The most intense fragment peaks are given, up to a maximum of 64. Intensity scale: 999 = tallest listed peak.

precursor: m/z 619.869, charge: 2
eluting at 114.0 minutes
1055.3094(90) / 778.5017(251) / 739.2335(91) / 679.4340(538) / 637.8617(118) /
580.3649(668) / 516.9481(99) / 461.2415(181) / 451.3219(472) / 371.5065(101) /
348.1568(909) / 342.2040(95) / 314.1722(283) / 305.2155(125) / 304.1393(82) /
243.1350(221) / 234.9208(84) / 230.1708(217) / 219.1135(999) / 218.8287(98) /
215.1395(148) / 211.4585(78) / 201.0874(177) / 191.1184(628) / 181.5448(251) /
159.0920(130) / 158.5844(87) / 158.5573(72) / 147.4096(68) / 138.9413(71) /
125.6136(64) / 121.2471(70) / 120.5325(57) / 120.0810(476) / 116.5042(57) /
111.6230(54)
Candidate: FAELVVEK(+304.21)
Reliability: 99%
Mods: a TMTpro tag on K8
Calculated mass: 1237.7243 Da
Matched intensity: 75%
Backbone bonds with an ion: 6 of 7
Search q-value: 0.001
From protein: Protocadherin-19 (Pcdh19, Q80TF3)
Residues: 187-194
Organism: Mus musculus
Fragment matches:
219.1135  b2
348.1568  b3
580.3649  y2
191.1184  a2
679.4340  y3
120.0810  imm(F)
451.3219  y1
314.1722  int(AEL)
778.5017  y4
243.1350  int(EL)
461.2415  b4
201.0874  int(AE)
215.1395  int(EL-CO)
305.2155  whole tag
342.2040  int(ELV)

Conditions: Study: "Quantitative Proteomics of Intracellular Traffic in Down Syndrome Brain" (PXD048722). The sample was taken from Mus musculus. Sample details: strain: Ts65Dn x B6C3F1 offspring; material: cerebral cortex synaptic fraction; extract: Triton-insoluble synaptic fraction. Digestion was done with trypsin. Which instrument? Orbitrap Fusion.